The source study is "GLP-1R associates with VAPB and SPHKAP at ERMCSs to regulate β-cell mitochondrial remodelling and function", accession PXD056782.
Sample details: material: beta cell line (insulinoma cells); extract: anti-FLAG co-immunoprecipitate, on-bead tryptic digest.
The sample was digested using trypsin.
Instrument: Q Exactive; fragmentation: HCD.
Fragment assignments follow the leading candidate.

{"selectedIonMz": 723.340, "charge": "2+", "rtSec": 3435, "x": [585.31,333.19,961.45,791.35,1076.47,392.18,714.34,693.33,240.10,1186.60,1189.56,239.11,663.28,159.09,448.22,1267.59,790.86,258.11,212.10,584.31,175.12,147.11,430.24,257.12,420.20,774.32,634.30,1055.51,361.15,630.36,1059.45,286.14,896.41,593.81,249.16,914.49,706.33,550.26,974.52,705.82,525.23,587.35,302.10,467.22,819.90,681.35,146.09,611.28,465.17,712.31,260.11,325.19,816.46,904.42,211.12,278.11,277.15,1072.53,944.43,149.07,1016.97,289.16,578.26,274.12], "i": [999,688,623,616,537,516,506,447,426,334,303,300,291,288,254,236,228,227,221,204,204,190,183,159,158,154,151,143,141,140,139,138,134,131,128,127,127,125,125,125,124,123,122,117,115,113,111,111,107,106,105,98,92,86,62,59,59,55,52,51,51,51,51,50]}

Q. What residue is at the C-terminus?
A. It is arginine (R).

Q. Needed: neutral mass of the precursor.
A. Subtract 1.00728 from the m/z and multiply the result by 2: 1444.665 Da.

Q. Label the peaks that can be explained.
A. 175.12: y1, 289.16: y2, 420.20: y3, 663.28: y5, 791.35: y6, 961.45: y8, 1076.47: y9, 1189.56: y10, 257.12: b2, 774.32: y6-NH3, 944.43: y8-NH3, 1059.45: y9-NH3, 239.11: b2-H2O, 240.10: b2-NH3, 467.22: b4-H2O, 525.23: b5-NH3, 714.34: parent-H2O²⁺, 286.14: internal IDG

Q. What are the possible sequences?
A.
1) QQIDGLQNEMNR	high, 90%

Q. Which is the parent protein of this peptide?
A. A-kinase anchoring protein 9 (Akap9, A0A0G2K548), residues 645 to 656; number of other genes with the same peptide: 2.

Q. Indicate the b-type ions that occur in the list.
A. b2.

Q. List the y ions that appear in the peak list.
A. y1, y2, y3, y5, y6, y8, y9 and y10.

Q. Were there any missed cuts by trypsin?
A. Count: 0.